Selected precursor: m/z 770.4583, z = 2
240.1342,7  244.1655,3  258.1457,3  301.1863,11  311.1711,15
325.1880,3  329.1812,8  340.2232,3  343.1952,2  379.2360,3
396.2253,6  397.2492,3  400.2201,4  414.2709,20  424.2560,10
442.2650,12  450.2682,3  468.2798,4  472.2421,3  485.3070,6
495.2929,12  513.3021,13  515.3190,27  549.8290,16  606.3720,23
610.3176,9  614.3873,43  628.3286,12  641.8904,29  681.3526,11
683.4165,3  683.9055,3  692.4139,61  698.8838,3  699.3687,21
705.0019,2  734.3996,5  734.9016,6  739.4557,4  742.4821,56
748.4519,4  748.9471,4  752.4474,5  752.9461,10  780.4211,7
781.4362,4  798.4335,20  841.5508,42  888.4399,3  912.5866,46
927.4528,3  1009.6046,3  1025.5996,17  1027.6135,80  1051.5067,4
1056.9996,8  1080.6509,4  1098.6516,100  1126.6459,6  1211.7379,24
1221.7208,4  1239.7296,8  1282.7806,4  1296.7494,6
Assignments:
m/z 244.1655: y(2)
m/z 301.1863: y(3)
m/z 414.2709: y(4)
m/z 515.3190: y(5)
m/z 614.3873: y(6)
m/z 742.4821: y(7)
m/z 841.5508: y(8)
m/z 912.5866: y(9)
m/z 1027.6135: y(10)
m/z 1098.6516: y(11)
m/z 549.8290: y(11)^2+
m/z 1211.7379: y(12)
m/z 606.3720: y(12)^2+
m/z 1282.7806: y(13)
m/z 641.8904: y(13)^2+
m/z 692.4139: y(14)^2+
m/z 258.1457: b(3)
m/z 329.1812: b(4)
m/z 442.2650: b(5)
m/z 513.3021: b(6)
m/z 628.3286: b(7)
m/z 699.3687: b(8)
m/z 798.4335: b(9)
m/z 1025.5996: b(11)
m/z 1126.6459: b(12)
m/z 1239.7296: b(13)
m/z 1296.7494: b(14)
m/z 1009.6046: y(10)-H2O
m/z 1080.6509: y(11)-H2O
m/z 683.9055: y(14)-NH3^2+
m/z 240.1342: b(3)-H2O
m/z 311.1711: b(4)-H2O
m/z 424.2560: b(5)-H2O
m/z 495.2929: b(6)-H2O
m/z 610.3176: b(7)-H2O
m/z 681.3526: b(8)-H2O
m/z 780.4211: b(9)-H2O
m/z 1221.7208: b(13)-H2O
m/z 485.3070: a(6)
Potential peptides:
1) GVTALADAVKVTLGPK - very strong
Mods: none
Chemical formula: C69H122N18O21
Calculated mass: 1538.9032 Da
Backbone bonds with an ion: 13 of 15
Stretches of unproven order: G1-V2, P15-K16

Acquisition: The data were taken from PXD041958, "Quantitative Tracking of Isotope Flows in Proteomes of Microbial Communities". The sample: organism: acid mine drainage microbial community; material: biofilm; time: time point 0; setting: laboratory bioreactor, 40 °C, aerobic. Protease: trypsin. The spectra come from LTQ Orbitrap Velos, and fragmentation was by CID.